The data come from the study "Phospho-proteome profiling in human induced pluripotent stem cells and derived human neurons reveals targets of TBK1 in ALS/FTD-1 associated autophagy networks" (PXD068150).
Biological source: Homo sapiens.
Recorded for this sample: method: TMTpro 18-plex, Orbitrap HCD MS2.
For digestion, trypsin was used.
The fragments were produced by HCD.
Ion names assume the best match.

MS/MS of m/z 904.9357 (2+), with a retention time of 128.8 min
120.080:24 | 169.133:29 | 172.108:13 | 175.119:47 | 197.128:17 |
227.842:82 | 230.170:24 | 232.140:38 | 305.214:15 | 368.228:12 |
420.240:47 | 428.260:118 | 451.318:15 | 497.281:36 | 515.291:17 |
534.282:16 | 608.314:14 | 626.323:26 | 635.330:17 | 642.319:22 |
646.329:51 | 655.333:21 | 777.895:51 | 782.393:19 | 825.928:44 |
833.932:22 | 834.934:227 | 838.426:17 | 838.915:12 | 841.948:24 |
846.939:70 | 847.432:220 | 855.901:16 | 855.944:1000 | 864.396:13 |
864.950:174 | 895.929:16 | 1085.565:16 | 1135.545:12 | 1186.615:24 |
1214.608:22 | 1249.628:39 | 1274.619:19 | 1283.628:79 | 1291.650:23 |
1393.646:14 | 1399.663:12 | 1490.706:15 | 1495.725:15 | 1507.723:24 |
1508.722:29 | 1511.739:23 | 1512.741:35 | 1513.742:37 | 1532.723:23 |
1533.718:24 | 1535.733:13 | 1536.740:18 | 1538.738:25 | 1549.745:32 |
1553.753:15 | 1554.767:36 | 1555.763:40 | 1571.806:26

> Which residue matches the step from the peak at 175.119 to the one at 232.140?
The difference is 57.021, which corresponds to glycine (G), residue mass 57.021.

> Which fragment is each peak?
[(175.12, "y1"), (232.14, "y2"), (428.26, "y4"), (420.24, "b1"), (534.28, "b2"), (635.33, "b3"), (782.39, "b4"), (1085.57, "b6"), (1214.61, "b7"), (497.28, "y5-H3PO4"), (626.32, "y6-H3PO4"), (1291.65, "y11-H3PO4"), (646.33, "y11-H3PO4 2+"), (1283.63, "b8-H3PO4"), (642.32, "b8-H3PO4 2+"), (1186.62, "a7"), (855.94, "prec-H3PO4 2+"), (895.93, "prec-H2O 2+"), (169.13, "PV-CO internal"), (197.13, "PV internal"), (120.08, "F immonium"), (305.21, "tag ion")]

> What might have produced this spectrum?
(+304.21)-DNTFFRES(+79.97)PVGR
Estimated confidence: confident, 99%

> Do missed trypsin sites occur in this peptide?
1 missed, following R6.

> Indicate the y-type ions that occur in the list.
y1, y2 and y4.

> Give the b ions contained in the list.
b1, b2, b3, b4, b6 and b7.

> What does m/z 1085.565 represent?
What appears at m/z 1085.565 is b6, namely the first 6 residues (DNTFFR), charge 1+.